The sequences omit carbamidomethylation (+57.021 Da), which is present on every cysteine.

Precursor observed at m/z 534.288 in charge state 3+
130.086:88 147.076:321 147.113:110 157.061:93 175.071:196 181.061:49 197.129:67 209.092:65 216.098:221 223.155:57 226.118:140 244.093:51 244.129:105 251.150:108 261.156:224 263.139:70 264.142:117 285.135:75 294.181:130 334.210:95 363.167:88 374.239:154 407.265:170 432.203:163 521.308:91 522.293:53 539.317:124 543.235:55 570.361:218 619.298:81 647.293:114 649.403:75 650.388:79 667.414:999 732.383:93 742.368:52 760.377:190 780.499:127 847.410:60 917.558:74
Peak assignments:
| m/z | ion |
|---|---|
| 147.113 | y1 +K |
| 261.156 | y2 +N |
| 374.239 | y3 +L |
| 570.361 | y5 +PV |
| 667.414 | y6 +P |
| 334.210 | y6 2+ |
| 780.499 | y7 +L |
| 917.558 | y8 +H |
| 175.071 | b2 +SS |
| 130.086 | y1-NH3 |
| 244.129 | y2-NH3 |
| 650.388 | y6-NH3 |
| 157.061 | b2-H2O |
| 244.093 | b3-H2O |
| 147.076 | a2 |
| 197.129 | PV internal |
| 216.098 | SQ internal |
| 223.155 | HL-CO internal |
| 251.150 | HL internal |
| 285.135 | FH internal |
| 294.181 | PPV internal |
| 363.167 | SQF internal |
| 407.265 | LPPV internal |
| 432.203 | FFH internal |
| 521.308 | PPVLN internal |
Putative peptide: SSSQFFHLPPVLNK
How sure: very high
Chemical formula: C75H113N19O20; Matched intensity: 75%; Bonds covered: 8 of 13; Observed mass: 1599.842 Da; Order not shown by the fragments: S3-F6, P10-V11

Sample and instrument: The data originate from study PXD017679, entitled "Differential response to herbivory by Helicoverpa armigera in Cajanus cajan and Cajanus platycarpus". Taxonomy: Cajanus cajan. Protease for the digest: trypsin. Which instrument? Q Exactive HF.